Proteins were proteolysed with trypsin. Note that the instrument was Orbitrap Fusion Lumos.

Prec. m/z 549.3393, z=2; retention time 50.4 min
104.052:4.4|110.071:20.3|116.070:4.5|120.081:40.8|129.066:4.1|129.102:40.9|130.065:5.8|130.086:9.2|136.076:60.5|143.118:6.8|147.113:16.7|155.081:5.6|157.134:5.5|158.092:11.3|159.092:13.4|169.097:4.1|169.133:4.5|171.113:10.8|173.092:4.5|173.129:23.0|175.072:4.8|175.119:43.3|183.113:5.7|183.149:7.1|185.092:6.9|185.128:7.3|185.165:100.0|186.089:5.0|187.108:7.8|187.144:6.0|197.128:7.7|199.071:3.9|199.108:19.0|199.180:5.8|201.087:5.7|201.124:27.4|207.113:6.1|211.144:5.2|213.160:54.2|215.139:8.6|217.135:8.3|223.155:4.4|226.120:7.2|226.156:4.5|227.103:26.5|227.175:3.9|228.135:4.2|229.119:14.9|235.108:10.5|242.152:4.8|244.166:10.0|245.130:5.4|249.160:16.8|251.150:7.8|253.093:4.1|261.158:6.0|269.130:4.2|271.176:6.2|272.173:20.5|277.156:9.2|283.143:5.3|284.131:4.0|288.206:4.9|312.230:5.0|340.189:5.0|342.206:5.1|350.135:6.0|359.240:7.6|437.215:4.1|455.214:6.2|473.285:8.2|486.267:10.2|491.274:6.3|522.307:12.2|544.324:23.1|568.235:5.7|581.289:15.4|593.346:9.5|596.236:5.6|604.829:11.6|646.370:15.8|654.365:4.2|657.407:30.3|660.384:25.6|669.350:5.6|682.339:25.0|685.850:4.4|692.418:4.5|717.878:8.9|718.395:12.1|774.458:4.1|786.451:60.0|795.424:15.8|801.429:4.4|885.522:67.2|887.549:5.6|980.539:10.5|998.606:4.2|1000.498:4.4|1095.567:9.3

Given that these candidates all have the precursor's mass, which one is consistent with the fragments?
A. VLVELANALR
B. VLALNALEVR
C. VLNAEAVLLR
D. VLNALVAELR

A, which is VLVELANALR. Match counts for b and y ions: 11 for A, 4 for B, 5 for C and 5 for D.

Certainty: 99%
Identified fragments:
m/z 158.092: y1-NH3
m/z 175.119: y1
m/z 185.165: a2
m/z 213.160: b2
m/z 271.176: y2-NH3
m/z 288.206: y2
m/z 312.230: b3
m/z 342.206: internal-LVE
m/z 359.240: y3
m/z 473.285: y4
m/z 544.324: y5
m/z 657.407: y6
m/z 786.451: y7
m/z 885.522: y8
m/z 998.606: y9